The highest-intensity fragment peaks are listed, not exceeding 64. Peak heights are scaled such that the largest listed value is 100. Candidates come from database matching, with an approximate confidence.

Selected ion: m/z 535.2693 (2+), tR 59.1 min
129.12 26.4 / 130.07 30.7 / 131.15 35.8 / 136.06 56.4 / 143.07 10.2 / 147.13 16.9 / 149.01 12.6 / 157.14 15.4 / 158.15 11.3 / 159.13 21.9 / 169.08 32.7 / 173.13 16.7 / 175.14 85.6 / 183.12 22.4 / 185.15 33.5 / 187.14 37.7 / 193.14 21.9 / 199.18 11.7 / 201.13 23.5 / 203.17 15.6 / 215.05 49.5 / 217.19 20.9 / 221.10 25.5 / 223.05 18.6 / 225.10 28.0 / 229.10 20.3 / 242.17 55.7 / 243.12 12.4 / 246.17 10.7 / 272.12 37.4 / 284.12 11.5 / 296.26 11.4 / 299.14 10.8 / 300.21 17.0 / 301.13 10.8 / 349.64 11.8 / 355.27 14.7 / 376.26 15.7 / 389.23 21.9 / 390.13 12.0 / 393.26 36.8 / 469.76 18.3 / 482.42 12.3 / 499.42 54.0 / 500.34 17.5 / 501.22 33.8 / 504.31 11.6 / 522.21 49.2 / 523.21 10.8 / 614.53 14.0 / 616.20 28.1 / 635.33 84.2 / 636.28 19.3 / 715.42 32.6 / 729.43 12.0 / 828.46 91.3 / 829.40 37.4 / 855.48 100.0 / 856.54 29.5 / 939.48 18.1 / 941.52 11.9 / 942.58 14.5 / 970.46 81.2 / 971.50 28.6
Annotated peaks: 175.14 y1; 246.17 y2; 393.26 y3; 522.21 y4; 635.33 y5; 855.48 y7; 970.46 y8; 215.05 b2; 272.12 b3; 157.14 y1-H2O; 229.10 y2-NH3; 187.14 a2; 136.06 immonium Y; 523.21 y4 iso1; 636.28 y5 iso1; 856.54 y7 iso1; 971.50 y8 iso1
Best candidate: VDGYLEFAR
Posterior probability: 99%
Modified residues: none
Monoisotopic mass: 1068.5240 Da
Precursor mass error: +0.0 ppm
Protein's organism: Mycolicibacterium smegmatis
Precursor neutral mass: 1068.524 Da

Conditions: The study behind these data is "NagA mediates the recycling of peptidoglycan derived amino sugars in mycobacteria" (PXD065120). Source organism: Mycolicibacterium smegmatis. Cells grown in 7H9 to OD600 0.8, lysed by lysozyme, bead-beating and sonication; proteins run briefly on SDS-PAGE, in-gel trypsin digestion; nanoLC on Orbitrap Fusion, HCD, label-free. Experimental condition: material: whole cells; medium: Middlebrook 7H9; time: mid-exponential phase (OD600 0.8); genotype: nagA deletion mutant. Peptides were generated by digestion with trypsin. Data acquired on Orbitrap Fusion. Fragment m/z values are accurate only to about 0.5.